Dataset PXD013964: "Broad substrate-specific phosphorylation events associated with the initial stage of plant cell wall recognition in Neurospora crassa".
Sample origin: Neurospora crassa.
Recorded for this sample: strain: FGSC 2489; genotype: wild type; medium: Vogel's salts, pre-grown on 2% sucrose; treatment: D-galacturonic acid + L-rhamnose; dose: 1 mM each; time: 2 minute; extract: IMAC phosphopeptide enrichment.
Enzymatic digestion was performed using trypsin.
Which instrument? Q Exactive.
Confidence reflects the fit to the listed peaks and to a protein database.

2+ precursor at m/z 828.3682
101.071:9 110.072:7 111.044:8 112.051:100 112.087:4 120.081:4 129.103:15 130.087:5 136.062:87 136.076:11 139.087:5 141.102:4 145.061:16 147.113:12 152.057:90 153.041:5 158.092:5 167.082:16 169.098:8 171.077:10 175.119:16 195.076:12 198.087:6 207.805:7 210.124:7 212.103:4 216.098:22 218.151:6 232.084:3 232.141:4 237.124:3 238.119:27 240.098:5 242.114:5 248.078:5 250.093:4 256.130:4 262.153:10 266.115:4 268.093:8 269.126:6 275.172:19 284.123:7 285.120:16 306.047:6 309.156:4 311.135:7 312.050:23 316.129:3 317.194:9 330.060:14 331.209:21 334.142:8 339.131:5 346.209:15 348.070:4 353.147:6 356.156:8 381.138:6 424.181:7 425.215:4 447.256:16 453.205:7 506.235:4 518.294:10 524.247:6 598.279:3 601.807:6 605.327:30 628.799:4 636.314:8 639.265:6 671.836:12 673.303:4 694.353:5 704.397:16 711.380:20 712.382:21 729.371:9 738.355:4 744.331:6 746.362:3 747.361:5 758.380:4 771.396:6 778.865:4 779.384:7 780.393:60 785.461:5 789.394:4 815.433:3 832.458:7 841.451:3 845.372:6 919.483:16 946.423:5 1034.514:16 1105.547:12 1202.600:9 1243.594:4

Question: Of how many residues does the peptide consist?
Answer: 18 residues.

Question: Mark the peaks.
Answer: 147.113 = y1 +K | 218.151 = y2 +A | 275.172 = y3 +G | 346.209 = y4 +A | 447.256 = y5 +T | 518.294 = y6 +A | 605.327 = y7 +S | 704.397 = y8 +V | 832.458 = y9 +Q | 919.483 = y10 +S | 1034.514 = y11 +D | 1105.547 = y12 +A | 1202.600 = y13 +P | 601.807 = y13(2+) | 145.061 = b2 +SG | 216.098 = b3 +A | 129.103 = y1-18 | 130.087 = y1-17 | 815.433 = y9-17 | 636.314 = y14-98(2+) | 671.836 = y15-98(2+) | 198.087 = b3-18 | 269.126 = b4-18 | 356.156 = b5-98 | 453.205 = b6-98 | 524.247 = b7-98 | 779.384 = prec-98(2+) | 284.123 = internal PAD | 101.071 = imm. Q

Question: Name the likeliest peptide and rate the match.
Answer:
* SGAAS[Phospho]PADSQVSATAGAK	99%

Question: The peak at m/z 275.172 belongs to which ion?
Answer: m/z 275.172, ion y3, the last 3 residues (GAK), charge 1+.